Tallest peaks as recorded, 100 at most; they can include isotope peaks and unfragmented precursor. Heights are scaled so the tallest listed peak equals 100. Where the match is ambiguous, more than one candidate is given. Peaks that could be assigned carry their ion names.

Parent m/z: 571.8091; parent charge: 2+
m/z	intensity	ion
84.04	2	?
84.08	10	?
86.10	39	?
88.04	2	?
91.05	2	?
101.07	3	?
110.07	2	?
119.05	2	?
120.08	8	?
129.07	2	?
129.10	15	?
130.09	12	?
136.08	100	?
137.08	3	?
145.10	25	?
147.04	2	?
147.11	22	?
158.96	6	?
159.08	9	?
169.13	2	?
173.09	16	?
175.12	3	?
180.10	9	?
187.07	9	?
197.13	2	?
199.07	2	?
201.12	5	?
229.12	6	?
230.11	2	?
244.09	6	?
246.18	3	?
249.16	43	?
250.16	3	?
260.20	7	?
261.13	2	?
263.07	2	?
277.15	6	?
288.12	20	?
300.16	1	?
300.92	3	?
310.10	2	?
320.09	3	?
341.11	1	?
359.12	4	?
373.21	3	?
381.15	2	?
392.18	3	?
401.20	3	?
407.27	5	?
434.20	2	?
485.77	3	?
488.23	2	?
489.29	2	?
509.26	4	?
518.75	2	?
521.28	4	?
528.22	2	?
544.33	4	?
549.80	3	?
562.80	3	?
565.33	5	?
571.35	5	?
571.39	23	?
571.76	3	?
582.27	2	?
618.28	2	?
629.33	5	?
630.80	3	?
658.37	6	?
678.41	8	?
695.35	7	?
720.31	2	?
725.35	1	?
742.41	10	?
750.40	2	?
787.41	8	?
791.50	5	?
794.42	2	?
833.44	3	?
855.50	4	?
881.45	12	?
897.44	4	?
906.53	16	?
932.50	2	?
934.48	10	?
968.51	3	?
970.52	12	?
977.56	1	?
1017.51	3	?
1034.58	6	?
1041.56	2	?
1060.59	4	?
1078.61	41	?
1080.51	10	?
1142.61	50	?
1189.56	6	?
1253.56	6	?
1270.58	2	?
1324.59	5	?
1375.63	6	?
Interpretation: no reliable match

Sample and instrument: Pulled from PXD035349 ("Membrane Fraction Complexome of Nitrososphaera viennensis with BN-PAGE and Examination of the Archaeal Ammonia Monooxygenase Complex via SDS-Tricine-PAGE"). The sample comes from Nitrososphaera viennensis EN76. Sample details: strain: EN76; material: membrane fraction; medium: freshwater medium with ammonium chloride and pyruvate; setting: continuous bioreactor culture; extract: n-dodecyl-beta-D-maltoside solubilised membrane proteins, gel bands. The sample was digested using trypsin. Instrument: Q Exactive HF. Fragment peaks have been charge-reduced to 1+ wherever their charge could be determined.